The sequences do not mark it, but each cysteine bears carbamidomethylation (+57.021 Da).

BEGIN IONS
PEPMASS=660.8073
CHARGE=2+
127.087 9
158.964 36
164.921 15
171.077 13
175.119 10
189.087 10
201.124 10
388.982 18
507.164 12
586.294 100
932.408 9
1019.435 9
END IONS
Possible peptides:
- ISTSGSSDPGQER (prob. 90%)
Mods: none | Formula: C51H85N17O24 | Calculated mass: 1319.5953 Da | Intensity explained: 64% | Bonds covered: 5 of 12 | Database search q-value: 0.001 | Observed mass: 1319.600 Da | Cleavage: one end was not made by the enzyme | Residues the ladder does not order: I1-S2, G5-D8, P9-E12
Matched peaks: 586.294 y5; 171.077 internal-ST-H2O; 175.119 y1; 189.087 internal-ST; 201.124 b2; 1019.435 y10; 932.408 y9

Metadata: Sample organism: Rattus norvegicus. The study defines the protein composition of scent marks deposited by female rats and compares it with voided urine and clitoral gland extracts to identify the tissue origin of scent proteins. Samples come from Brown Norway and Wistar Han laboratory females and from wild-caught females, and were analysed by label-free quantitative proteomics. Protease: trypsin.